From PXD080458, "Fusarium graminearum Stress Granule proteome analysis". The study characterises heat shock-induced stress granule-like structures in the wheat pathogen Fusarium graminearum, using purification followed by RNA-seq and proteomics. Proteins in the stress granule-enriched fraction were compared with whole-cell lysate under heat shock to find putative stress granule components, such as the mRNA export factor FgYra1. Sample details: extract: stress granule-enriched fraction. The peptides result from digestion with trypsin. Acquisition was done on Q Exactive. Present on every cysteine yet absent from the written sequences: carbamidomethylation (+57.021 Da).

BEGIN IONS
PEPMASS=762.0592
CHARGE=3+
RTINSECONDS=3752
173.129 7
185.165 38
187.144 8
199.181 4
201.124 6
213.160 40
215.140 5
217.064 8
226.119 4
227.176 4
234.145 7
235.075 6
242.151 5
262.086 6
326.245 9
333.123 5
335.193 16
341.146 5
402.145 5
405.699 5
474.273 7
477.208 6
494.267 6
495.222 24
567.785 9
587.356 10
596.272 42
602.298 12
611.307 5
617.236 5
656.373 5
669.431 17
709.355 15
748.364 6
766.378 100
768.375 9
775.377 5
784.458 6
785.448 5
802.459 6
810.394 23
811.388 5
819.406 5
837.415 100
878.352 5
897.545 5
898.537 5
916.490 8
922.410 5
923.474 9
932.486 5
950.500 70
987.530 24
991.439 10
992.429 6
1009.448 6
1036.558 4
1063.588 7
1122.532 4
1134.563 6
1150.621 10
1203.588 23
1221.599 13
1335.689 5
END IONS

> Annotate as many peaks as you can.
- 234.145: y2
- 335.193: y3
- 495.222: y4
- 596.272: y5
- 709.355: y6
- 766.378: y7
- 837.415: y8
- 950.500: y9
- 1063.588: y10
- 1150.621: y11
- 213.160: b2
- 326.245: b3
- 587.356: b6
- 916.490: b10
- 987.530: b11
- 1134.563: b12
- 1221.599: b13
- 477.208: y4-H2O
- 748.364: y7-H2O
- 819.406: y8-H2O
- 932.486: y9-H2O
- 656.373: b7-H2O
- 1203.588: b13-H2O
- 185.165: a2
- 173.129: internal SL-CO
- 187.144: internal LT-CO
- 199.181: internal LL-CO
- 201.124: internal SL
- 215.140: internal LT
- 217.064: internal M(ox)S-H2O
- 227.176: internal LL
- 235.075: internal M(ox)S
- 242.151: internal LAG
- 262.086: internal TC
- 333.123: internal GGAM(ox)

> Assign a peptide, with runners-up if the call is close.
IVLGGFSQGGAM(ox)SLLAGLTCTSK (0.99)

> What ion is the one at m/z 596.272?
The signal at m/z 596.272 corresponds to y5, namely the last 5 residues (TCTSK), charge 1+.

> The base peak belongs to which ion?
Ion y7 is the peak at m/z 766.378: the last 7 residues (GLTCTSK), charge 1+.